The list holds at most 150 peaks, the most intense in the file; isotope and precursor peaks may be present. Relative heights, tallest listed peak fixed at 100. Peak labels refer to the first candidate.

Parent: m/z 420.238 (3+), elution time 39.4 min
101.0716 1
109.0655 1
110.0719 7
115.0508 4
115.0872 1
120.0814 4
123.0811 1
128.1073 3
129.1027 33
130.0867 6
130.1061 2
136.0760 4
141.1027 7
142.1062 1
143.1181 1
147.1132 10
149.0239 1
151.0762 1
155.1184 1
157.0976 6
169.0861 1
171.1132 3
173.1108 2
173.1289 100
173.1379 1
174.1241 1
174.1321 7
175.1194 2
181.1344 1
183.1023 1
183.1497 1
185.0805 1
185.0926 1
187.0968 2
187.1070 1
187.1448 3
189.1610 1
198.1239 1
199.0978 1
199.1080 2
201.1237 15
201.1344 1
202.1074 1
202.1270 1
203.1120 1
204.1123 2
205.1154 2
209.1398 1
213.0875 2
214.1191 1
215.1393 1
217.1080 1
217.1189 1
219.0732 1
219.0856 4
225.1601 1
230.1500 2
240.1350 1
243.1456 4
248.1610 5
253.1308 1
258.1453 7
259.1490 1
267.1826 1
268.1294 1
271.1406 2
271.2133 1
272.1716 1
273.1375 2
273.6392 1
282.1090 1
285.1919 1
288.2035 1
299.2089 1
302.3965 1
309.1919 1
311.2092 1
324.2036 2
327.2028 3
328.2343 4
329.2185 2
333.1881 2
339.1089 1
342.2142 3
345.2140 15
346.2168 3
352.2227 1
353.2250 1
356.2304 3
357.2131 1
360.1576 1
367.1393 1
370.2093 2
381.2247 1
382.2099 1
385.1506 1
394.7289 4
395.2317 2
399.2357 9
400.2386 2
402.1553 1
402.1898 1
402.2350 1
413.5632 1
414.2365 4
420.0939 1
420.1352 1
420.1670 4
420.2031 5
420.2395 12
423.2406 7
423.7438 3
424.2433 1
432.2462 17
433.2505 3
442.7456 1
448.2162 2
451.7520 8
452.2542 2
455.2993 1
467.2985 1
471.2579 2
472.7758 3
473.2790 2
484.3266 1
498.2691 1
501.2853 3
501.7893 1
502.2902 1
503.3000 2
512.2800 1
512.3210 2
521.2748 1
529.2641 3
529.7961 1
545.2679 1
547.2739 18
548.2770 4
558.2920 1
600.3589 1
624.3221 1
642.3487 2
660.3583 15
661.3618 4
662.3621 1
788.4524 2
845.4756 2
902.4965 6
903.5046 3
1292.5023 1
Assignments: 129.1027 y(1)-H2O | 130.0867 y(1)-NH3 | 130.1061 y(1)-H2O 13C | 143.1181 LG-CO internal | 147.1132 y(1) | 157.0976 GV internal | 171.1132 LG internal | 173.1108 y(3)++ | 173.1289 a(2) | 174.1321 a(2) 13C | 185.0926 SP internal | 199.1080 PT internal | 201.1237 b(2) | 202.1270 b(2) 13C | 230.1500 a(3) | 240.1350 b(3)-H2O | 248.1610 y(2) | 258.1453 b(3) | 259.1490 b(3) 13C | 327.2028 y(3)-H2O | 328.2343 K[+114.0429]I-CO internal | 329.2185 a(4) | 342.2142 VK[+114.0429] internal | 345.2140 y(3) | 346.2168 y(3) 13C | 356.2304 K[+114.0429]I internal | 357.2131 b(4) | 399.2357 GVK[+114.0429] internal | 400.2386 GVK[+114.0429] internal 13C | 414.2365 b(7)++ | 420.2395 prec+++ | 432.2462 y(4) | 433.2505 y(4) 13C | 442.7456 y(7)-H2O++ | 451.7520 y(7)++ | 452.2542 y(7)++ 13C | 455.2993 VK[+114.0429]I internal | 471.2579 K[+114.0429]ID internal | 501.2853 y(8)++ | 501.7893 y(8)++ 13C | 502.2902 y(8)++ 13C2 | 512.3210 LGVK[+114.0429] internal | 529.2641 y(5)-H2O | 529.7961 y(9)++ | 547.2739 y(5) | 548.2770 y(5) 13C | 558.2920 K[+114.0429]IDS internal | 642.3487 y(6)-H2O | 660.3583 y(6) | 661.3618 y(6) 13C | 662.3621 y(6) 13C2 | 902.4965 y(7) | 903.5046 y(7) 13C
ID: SLGVK[+114.0429]IDSPTK [0.99]
PTMs: a diglycine remnant of ubiquitin on K5
Molecular formula: C54H95N15O19
Share of listed intensity explained: 71%
Cleavages seen: 9 of 10
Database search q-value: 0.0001
Species: Homo sapiens
Stretches of unproven order: S1-L2

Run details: Species of origin: Homo sapiens. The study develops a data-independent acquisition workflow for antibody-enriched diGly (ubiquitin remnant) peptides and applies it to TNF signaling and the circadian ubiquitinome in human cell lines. The sample was digested using trypsin. Recorded with HCD fragmentation (instrument: Q Exactive).